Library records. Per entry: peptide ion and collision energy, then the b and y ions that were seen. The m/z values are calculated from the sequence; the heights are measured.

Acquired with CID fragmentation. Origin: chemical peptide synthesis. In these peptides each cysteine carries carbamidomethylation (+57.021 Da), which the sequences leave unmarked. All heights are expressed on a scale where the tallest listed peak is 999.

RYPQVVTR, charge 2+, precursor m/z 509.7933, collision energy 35
mz:175.119; relInt:371; ann:y1
mz:273.145; relInt:29; ann:b4^2
mz:276.167; relInt:114; ann:y2
mz:320.172; relInt:171; ann:b2
mz:322.679; relInt:114; ann:b5^2
mz:350.211; relInt:143; ann:y6^2
mz:372.214; relInt:57; ann:b6^2
mz:375.235; relInt:86; ann:y3
mz:417.224; relInt:57; ann:b3
mz:422.737; relInt:228; ann:b7^2
mz:431.743; relInt:86; ann:y7^2
mz:474.303; relInt:114; ann:y4
mz:545.283; relInt:257; ann:b4
mz:602.362; relInt:57; ann:y5
mz:644.352; relInt:371; ann:b5
mz:699.415; relInt:999; ann:y6
mz:743.420; relInt:457; ann:b6
mz:844.468; relInt:400; ann:b7
mz:862.478; relInt:628; ann:y7

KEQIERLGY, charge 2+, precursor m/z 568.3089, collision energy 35
mz:182.081; relInt:40; ann:y1
mz:239.103; relInt:60; ann:y2
mz:258.145; relInt:100; ann:b2
mz:352.187; relInt:50; ann:y3
mz:375.711; relInt:20; ann:y6^2
mz:386.203; relInt:60; ann:b3
mz:392.719; relInt:100; ann:b6^2
mz:439.740; relInt:30; ann:y7^2
mz:449.261; relInt:140; ann:b7^2
mz:477.772; relInt:260; ann:b8^2
mz:499.287; relInt:60; ann:b4
mz:508.288; relInt:330; ann:y4
mz:628.330; relInt:80; ann:b5
mz:637.330; relInt:470; ann:y5
mz:750.414; relInt:490; ann:y6
mz:784.431; relInt:70; ann:b6
mz:878.473; relInt:799; ann:y7
mz:897.515; relInt:20; ann:b7
mz:954.537; relInt:20; ann:b8
mz:1007.516; relInt:999; ann:y8

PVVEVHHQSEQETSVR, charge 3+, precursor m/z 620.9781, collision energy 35
mz:197.128; relInt:40; ann:b2
mz:296.197; relInt:20; ann:b3
mz:425.239; relInt:30; ann:b4
mz:462.267; relInt:40; ann:y4
mz:463.746; relInt:40; ann:b8^2
mz:507.262; relInt:10; ann:b9^2
mz:524.308; relInt:20; ann:b5
mz:532.254; relInt:10; ann:y9^2
mz:571.783; relInt:40; ann:b10^2
mz:591.310; relInt:40; ann:y5
mz:600.784; relInt:120; ann:y10^2
mz:635.812; relInt:30; ann:b11^2
mz:661.367; relInt:40; ann:b6
mz:669.313; relInt:90; ann:y11^2
mz:700.334; relInt:40; ann:b12^2
mz:719.368; relInt:180; ann:y6
mz:783.369; relInt:180; ann:y13^2
mz:798.426; relInt:20; ann:b7
mz:832.903; relInt:999; ann:y14^2
mz:848.411; relInt:20; ann:y7
mz:882.437; relInt:120; ann:y15^2
mz:935.443; relInt:60; ann:y8
mz:1063.501; relInt:30; ann:y9
mz:1200.560; relInt:20; ann:y10